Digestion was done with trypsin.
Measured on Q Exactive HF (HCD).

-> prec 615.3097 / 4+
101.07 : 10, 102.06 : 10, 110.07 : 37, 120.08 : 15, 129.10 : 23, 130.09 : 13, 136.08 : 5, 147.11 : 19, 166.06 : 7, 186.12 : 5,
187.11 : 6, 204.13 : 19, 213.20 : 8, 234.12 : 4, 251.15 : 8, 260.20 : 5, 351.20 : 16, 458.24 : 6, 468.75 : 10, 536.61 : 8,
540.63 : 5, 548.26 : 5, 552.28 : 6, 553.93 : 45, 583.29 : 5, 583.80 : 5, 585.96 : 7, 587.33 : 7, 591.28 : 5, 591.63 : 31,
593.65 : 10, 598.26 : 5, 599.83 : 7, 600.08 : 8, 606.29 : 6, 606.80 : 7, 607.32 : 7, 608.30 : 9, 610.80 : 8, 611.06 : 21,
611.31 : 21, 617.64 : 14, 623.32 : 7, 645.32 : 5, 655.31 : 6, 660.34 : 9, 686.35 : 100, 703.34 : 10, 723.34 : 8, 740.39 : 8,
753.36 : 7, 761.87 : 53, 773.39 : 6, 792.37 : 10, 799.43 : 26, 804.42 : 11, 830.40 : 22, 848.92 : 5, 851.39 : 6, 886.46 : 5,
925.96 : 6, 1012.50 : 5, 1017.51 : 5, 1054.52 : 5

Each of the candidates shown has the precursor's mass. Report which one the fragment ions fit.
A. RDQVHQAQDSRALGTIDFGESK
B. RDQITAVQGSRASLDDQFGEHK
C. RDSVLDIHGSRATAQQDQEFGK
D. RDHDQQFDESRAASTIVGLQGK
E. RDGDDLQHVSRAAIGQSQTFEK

It's C: RDSVLDIHGSRATAQQDQEFGK.

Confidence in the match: 0.99
Fragment ions: 101.07 Q immonium | 102.06 E immonium | 110.07 H immonium | 120.08 F immonium | 129.10 y1-18 | 130.09 y1-17 | 147.11 y1 | 186.12 y2-18 | 187.11 y2-17 | 204.13 y2 | 251.15 int(IH) | 351.20 y3 | 458.24 b4 | 468.75 b8^2+ | 536.61 b15^3+ | 553.93 y15^3+ | 591.28 y5-17 | 591.63 y16^3+ | 608.30 y5 | 610.80 precursor-18^4+ | 611.06 precursor-17^4+ | 611.31 precursor-17^4+ isotope | 617.64 b17^3+ | 660.34 b18^3+ | 686.35 b6 | 703.34 b19^3+ | 723.34 y6 | 740.39 b14^2+ | 753.36 y14-17^2+ | 761.87 y14^2+ | 799.43 b7 | 804.42 b15^2+ | 830.40 y15^2+ | 851.39 y7 | 925.96 b17^2+ | 1054.52 b19^2+